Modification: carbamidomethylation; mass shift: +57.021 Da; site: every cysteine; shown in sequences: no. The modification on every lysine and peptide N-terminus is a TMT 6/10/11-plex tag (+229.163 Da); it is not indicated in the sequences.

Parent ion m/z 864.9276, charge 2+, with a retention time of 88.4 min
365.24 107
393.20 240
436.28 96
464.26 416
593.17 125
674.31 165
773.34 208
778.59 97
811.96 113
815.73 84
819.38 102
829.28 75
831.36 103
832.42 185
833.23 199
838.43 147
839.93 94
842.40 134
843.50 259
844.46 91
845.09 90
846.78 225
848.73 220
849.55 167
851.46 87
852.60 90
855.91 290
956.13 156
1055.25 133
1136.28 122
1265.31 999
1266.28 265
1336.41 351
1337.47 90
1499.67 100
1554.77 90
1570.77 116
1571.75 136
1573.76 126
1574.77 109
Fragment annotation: 593.17 is y4; 956.13 is y7; 1055.25 is y8; 1265.31 is y10; 1336.41 is y11; 393.20 is b1; 674.31 is b4; 773.34 is b5; 1136.28 is b8; 1554.77 is b11; 842.40 is b6-H2O; 365.24 is a1; 436.28 is a2; 464.26 is b2 or y3; 855.91 is p-H2O(2+); 1266.28 is y10 isotope; 1337.47 is y11 isotope
Peptide: YAPIVSFEECER
Assignment confidence: high, 99%
Modifications: only the fixed ones | Elemental formula: C74[13C]4H118N17[15N]O24S | Monoisotopic mass: 1727.8392 Da | Error: +0.9 ppm | Explained intensity: 57% | Bond coverage: 6 of 11 | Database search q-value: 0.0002 | Species: Homo sapiens | Observed mass: 1727.841 Da

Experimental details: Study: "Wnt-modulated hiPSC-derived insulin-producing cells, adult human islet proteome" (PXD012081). Derived from Homo sapiens. Conditions of this sample: run type: fraction series; material: hiPSC-derived pancreatic endocrine cells and adult pancreatic islets (mixed in TMT pool); extract: basic pH reversed-phase peptide fraction. The proteins underwent trypsin digestion. Which instrument and fragmentation? Orbitrap Fusion and CID. Fragment m/z values are accurate only to about 0.5.